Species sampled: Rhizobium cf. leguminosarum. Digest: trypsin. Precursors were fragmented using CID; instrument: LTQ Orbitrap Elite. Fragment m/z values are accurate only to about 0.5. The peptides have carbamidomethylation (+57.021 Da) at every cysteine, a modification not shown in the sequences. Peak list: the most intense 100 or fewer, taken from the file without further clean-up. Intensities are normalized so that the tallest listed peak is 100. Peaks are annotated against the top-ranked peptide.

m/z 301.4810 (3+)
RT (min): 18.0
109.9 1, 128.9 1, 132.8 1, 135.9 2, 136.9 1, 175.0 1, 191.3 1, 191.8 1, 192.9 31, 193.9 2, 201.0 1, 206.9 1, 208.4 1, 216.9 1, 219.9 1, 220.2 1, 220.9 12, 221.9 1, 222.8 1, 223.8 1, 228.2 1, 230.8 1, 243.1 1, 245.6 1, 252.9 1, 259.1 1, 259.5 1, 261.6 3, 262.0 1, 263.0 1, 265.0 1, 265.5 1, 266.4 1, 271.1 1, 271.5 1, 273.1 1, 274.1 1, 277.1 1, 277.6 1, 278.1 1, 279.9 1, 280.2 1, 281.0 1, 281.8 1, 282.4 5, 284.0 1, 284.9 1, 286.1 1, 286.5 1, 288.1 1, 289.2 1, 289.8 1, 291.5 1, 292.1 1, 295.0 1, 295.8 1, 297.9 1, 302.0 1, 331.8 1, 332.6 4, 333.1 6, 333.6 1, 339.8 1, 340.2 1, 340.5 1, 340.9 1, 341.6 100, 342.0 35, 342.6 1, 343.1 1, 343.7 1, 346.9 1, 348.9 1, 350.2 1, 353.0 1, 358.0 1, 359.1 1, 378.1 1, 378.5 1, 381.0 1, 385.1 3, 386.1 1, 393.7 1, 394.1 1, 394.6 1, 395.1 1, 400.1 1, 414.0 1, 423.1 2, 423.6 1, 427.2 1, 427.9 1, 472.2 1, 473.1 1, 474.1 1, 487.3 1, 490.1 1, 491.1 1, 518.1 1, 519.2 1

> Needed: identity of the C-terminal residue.
Arginine, written R.

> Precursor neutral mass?
The calculation (m/z − 1.00728) × 3 returns 901.421 Da.

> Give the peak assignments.
385.1 = y3 +PIR; 261.6 = y4 2+ +H; 341.6 = y5 2+ +C; 423.1 = y6 2+ +Y; 282.4 = y6 3+; 220.9 = b2 +GY; 332.6 = y5-H2O 2+; 192.9 = a2; 135.9 = immonium Y; 386.1 = y3 13C

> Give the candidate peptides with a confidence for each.
1. GYCHPIR (high)